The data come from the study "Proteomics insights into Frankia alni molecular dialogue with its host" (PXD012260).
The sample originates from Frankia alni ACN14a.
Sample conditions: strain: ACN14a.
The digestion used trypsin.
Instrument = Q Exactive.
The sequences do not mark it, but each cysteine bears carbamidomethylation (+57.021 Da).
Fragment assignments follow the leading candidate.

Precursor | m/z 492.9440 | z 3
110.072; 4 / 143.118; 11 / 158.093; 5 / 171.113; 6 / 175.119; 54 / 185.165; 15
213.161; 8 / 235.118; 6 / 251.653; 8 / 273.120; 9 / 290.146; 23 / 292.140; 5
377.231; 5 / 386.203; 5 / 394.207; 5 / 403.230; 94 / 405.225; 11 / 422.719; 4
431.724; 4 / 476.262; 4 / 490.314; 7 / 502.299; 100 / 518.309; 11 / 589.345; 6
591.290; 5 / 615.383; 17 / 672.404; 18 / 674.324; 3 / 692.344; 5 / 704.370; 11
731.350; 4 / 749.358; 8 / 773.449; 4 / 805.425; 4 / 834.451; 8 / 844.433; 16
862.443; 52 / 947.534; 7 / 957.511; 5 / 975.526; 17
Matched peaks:
ion	m/z
y4	502.30
y3	403.23
y1	175.12
b9	862.44
y2	290.15
y6	672.40
y5	615.38
b10	975.53
b9-H2O	844.43
LV-CO internal	185.17
b5	518.31
b4	405.23
a2	143.12
b7	704.37
y2-NH3	273.12
a9	834.45
y4 2+	251.65
LV internal	213.16
a10	947.53
a5	490.31
PH internal	235.12
b6	589.35
b2	171.11
b10-H2O	957.51
a4	377.23
y3-NH3	386.20
y1-NH3	158.09
GPH internal	292.14
b8-H2O 2+	394.21
b9 2+	431.72
b8	805.43
b9-H2O 2+	422.72
imm(H)	110.07
y7	773.45
Peptide call: LGPHIADTGLVLDR
Match confidence: secure
Mods: none | Chemical formula: C65H109N19O20 | Calculated monoisotopic mass: 1475.8096 Da | Precursor mass error: +0.4 ppm